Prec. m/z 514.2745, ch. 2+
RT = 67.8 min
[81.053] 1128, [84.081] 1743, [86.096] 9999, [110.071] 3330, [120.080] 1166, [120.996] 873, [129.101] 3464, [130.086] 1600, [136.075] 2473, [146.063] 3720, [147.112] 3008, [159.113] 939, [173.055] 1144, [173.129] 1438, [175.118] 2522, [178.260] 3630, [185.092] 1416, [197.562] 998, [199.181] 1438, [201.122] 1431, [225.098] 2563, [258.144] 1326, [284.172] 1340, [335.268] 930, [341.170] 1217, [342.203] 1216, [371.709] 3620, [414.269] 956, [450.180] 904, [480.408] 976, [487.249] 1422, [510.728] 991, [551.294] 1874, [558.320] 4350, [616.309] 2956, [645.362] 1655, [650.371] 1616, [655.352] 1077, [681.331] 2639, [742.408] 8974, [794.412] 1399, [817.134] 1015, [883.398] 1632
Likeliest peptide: DGLPSPNLSK - confident
Mods: none
Molecular formula: C44H74N12O16
Explained intensity: 52%
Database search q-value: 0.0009
Neutral mass: 1026.534 Da
Fragment annotation: 86.096 = immonium L/I, 742.408 = y7+, 558.320 = y5+, 371.709 = y7++, 129.101 = y1-H2O+, 147.112 = y1+, 681.331 = b7+, 84.081 = immonium K-NH3, 645.362 = y6+, 130.086 = y1-NH3+, 173.129 = int LS-CO, 201.122 = int LS, 185.092 = int PS, 794.412 = b8+, 258.144 = a3+, 173.055 = b2+

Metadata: Conditions of this sample: organism: Saccharomyces cerevisiae. Protein digestion was performed with trypsin. The spectra were recorded with HCD fragmentation.